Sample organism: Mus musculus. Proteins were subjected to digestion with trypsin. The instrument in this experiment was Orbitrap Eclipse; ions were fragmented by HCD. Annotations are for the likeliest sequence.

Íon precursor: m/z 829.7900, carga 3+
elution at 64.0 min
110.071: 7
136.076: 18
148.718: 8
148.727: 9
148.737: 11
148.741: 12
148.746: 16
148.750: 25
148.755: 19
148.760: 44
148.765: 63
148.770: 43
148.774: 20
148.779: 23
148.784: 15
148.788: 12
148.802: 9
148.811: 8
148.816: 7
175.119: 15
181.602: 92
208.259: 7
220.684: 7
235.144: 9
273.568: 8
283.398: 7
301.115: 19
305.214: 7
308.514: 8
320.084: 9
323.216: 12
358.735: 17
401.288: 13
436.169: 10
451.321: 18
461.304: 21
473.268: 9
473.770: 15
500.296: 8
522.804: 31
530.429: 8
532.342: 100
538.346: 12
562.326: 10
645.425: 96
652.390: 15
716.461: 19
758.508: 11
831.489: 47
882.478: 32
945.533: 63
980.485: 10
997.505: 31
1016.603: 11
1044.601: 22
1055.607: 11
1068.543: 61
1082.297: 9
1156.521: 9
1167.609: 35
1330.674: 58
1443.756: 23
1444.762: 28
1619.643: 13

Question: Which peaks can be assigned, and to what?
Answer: 175.119 (y1) | 401.288 (y3) | 538.346 (y4) | 652.390 (y5) | 882.478 (y7) | 997.505 (y8) | 1068.543 (y9) | 1167.609 (y10) | 1330.674 (y11) | 1443.756 (y12) | 461.304 (b2) | 532.342 (b3) | 645.425 (b4) | 716.461 (b5) | 831.489 (b6) | 945.533 (b7) | 1044.601 (b8) | 980.485 (y8-NH3) | 1016.603 (a8) | 301.115 (int(ADN)) | 110.071 (immonium H) | 136.076 (immonium Y) | 305.214 (tag ion) | 1444.762 (y12 isotope)

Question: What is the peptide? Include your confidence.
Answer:
1) (tmtpro)-GVAIADNVIYVADTENHLIR, probability 99%

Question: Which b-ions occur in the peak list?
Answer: b2, b3, b4, b5, b6, b7 and b8.

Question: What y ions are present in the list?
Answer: y1, y3, y4, y5, y7, y8, y9, y10, y11 and y12.